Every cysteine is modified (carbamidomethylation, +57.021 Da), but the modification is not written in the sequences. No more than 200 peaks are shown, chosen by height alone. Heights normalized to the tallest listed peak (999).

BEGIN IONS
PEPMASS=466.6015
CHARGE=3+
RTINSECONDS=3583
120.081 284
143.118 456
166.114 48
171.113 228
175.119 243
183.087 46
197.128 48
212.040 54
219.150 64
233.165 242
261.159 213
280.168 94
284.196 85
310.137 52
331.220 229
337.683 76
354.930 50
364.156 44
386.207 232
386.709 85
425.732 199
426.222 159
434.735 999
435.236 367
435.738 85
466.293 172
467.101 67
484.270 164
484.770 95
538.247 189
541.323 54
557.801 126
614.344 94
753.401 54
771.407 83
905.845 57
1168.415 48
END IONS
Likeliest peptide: GLLFVPPDIDRR (confidence 0.99)
Modified residues: none
Molecular formula: C64H104N18O17
Theoretical neutral mass: 1396.7827 Da
Precursor error: -0.0 ppm
Bond coverage: 9 of 11
Stretches of unproven order: G1-L2, I9-D10
Annotated peaks:
mz,ion
175.12,y1
331.22,y2
166.11,y2^2
280.17,y4^2
337.68,y5^2
771.41,y6
386.21,y6^2
434.74,y7^2
484.27,y8^2
557.80,y9^2
614.34,y10^2
171.11,b2
284.20,b3
541.32,y4-H2O
753.40,y6-H2O
425.73,y7-H2O^2
426.22,y7-NH3^2
143.12,a2
197.13,int. VP
233.17,int. LF-CO
261.16,int. LF
310.14,int. PPD
538.25,int. PPDID
120.08,Imm-F
386.71,y6^2+i
435.24,y7^2+i
435.74,y7^2+2i
484.77,y8^2+i

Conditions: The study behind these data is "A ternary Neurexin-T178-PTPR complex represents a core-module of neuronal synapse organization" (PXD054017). The study's record names Mus musculus and Rattus norvegicus. The digest was prepared with trypsin.